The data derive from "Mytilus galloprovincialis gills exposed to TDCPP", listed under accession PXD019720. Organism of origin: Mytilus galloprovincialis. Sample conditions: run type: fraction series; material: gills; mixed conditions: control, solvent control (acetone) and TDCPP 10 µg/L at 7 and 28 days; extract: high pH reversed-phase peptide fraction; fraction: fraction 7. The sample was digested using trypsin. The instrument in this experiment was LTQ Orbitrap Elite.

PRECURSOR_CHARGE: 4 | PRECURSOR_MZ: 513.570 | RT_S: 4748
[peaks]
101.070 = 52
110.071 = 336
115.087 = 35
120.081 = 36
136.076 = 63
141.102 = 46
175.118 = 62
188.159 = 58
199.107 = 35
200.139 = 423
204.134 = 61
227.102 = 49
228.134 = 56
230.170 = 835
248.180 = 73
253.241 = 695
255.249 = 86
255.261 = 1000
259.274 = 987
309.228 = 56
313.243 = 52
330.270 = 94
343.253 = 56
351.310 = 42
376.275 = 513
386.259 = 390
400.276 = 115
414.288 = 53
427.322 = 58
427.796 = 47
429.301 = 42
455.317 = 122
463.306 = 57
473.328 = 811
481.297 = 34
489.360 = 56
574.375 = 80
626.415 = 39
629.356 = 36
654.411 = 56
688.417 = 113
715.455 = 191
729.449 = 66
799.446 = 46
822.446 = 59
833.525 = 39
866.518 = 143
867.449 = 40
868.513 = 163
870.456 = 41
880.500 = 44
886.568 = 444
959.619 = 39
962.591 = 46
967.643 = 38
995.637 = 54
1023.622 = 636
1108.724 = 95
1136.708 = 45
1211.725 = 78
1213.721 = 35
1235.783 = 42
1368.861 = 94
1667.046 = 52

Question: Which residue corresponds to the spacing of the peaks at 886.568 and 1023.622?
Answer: The observed gap, 137.054, agrees with the residue mass of histidine (H), 137.059.

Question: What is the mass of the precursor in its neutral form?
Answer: With 1.00728 as the proton mass, (m/z − 1.00728) × 4 = 2050.251 Da.

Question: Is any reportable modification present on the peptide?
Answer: Yes. To be listed: a TMT 6/10/11-plex tag on the N-terminus, a TMT 6/10/11-plex tag on K3 and a TMT 6/10/11-plex tag on K12.

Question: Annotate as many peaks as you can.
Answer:
376.275,y1 +K[+229.1629]
473.328,y2 +P
574.375,y3 +T
688.417,y4 +N
414.288,b2 +[+229.1629]-AL
886.568,b4 +K[+229.1629]D
1023.622,b5 +H
1136.708,b6 +I
1235.783,b7 +V
455.317,y2-18
799.446,y5-17
995.637,a5
1108.724,a6
101.070,immonium Q
110.071,immonium H
230.170,tag ion

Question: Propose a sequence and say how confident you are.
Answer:
1. [+229.1629]-ALK[+229.1629]DHIVQNTPK[+229.1629] - 98%